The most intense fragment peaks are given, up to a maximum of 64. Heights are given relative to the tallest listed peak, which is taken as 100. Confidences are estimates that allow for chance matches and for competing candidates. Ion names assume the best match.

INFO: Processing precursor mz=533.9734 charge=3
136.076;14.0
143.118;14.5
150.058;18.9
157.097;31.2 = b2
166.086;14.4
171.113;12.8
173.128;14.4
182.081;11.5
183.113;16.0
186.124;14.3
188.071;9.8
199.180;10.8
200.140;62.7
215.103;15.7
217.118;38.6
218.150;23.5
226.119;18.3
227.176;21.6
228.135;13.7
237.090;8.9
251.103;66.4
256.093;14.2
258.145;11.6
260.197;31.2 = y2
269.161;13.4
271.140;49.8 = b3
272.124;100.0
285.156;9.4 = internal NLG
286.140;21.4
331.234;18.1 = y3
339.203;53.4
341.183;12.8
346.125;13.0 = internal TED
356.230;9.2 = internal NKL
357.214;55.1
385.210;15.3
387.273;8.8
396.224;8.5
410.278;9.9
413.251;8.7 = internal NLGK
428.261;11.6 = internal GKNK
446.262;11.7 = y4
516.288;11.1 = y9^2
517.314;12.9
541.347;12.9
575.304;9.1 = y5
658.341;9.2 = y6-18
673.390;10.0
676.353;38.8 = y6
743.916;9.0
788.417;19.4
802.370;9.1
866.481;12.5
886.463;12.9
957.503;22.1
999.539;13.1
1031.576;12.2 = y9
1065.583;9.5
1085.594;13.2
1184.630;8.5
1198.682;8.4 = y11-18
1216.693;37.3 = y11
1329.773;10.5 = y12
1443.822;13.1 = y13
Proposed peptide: GVNLGKNKLTEDAKL
Conf.: confident
Could also be: none
Mods: none | Elemental formula: C69H122N20O23 | Theoretical neutral mass: 1598.8992 Da | Mass error: -0.5 ppm | Cleavages seen: 9 of 14 | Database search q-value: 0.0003 | Neutral mass: 1598.898 Da | Order taken from the database: G1-V2, G5-K6, N7-L9, K14-L15

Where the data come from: Organism(s): Caenorhabditis elegans. Sample conditions: strain: syp-4::ha(ie29); gfp::cosa-1(meIs8); genotype: HA-tagged SYP-4, GFP-tagged COSA-1; material: meiotic nuclei from germline; time: young adult (48 hours after L1); medium: peptone-enriched nematode growth medium with E. coli OP50; treatment: bait: anti-HA antibody (SYP-4::HA); extract: anti-HA immunoprecipitation, in-gel digestion. The digest was prepared with chymotrypsin.